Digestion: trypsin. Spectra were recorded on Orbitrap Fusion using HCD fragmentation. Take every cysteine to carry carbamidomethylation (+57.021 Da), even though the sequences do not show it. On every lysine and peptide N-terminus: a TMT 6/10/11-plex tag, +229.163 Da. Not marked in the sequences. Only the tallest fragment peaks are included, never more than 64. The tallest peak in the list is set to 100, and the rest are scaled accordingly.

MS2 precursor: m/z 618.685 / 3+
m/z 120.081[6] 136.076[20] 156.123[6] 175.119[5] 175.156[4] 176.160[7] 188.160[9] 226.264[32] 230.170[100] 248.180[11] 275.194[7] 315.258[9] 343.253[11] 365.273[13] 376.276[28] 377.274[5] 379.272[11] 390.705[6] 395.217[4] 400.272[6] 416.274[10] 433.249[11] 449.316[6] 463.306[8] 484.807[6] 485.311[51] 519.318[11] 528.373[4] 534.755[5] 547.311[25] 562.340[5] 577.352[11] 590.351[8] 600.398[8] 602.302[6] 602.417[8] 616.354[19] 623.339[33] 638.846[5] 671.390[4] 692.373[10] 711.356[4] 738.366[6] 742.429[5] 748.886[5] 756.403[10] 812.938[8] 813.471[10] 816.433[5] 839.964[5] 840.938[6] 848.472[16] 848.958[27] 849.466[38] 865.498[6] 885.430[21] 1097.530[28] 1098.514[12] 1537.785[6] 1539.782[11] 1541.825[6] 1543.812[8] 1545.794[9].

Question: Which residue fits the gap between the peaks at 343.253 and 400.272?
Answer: The step is 57.019; glycine (G) has residue mass 57.021 and matches it.

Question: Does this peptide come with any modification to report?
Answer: None to report.

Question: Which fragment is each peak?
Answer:
376.276: y1+
463.306: y2+
623.339: y3+
738.366: y4+
885.430: y5+
1097.530: y7+
756.403: y9++
343.253: b1+
400.272: b2+
379.272: b3++
485.311: b5++
616.354: b7++
315.258: a1+
120.081: immonium F
230.170: tag ion

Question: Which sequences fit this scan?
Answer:
  LGKPDFDCSK (high)

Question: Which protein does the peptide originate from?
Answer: FAD-linked sulfhydryl oxidase ALR (GFER, P55789), residues 181 to 190.